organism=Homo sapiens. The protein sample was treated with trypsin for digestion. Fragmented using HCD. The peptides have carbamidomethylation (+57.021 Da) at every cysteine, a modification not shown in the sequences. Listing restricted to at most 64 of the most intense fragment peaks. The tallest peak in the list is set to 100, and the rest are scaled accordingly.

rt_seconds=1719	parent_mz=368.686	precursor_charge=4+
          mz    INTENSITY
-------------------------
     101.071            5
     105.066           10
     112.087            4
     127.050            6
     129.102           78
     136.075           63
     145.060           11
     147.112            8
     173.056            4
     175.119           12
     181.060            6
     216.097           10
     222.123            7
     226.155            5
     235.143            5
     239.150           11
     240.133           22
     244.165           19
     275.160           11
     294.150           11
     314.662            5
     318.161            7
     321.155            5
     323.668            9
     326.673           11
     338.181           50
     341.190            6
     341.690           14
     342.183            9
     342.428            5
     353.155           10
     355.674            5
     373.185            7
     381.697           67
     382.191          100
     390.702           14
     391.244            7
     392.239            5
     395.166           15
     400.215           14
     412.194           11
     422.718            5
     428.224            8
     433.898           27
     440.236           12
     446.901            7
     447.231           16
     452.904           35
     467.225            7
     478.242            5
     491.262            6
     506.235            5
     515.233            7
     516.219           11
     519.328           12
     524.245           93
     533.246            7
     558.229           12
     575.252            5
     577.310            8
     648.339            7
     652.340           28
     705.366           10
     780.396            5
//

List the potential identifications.
DGTRYVQKGEYR, almost certain

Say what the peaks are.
{"y6-NH3^2": 382.191, "y4": 524.245, "y6-H2O^2": 381.697, "imm Y": 136.075, "y2": 338.181, "y11^3": 452.904, "y5": 652.340, "y10^3": 433.898, "y9^3": 400.215, "y6^2": 390.702, "y1": 175.119, "y7^2": 440.236, "y5^2": 326.673, "a2": 145.060, "b4-H2O": 412.194, "y5-NH3^2": 318.161, "y3": 467.225, "y6": 780.396, "y4-H2O": 506.235, "b5-H2O": 575.252, "internal-GTRY": 478.242, "imm Q": 101.071, "y2-NH3": 321.155, "imm R-NH3": 112.087, "b2": 173.056}

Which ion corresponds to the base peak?
The peak at m/z 382.191 is y6-NH3^2: the last 6 residues (QKGEYR), charge 2+ after loss of ammonia.

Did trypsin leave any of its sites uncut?
Yes: after R4 and K8 (2 in all).

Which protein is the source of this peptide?
CD44 antigen (CD44, P16070), residues 151 to 162.

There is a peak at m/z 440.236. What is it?
The peak at m/z 440.236 belongs to y7^2, i.e. the last 7 residues (VQKGEYR), charge 2+.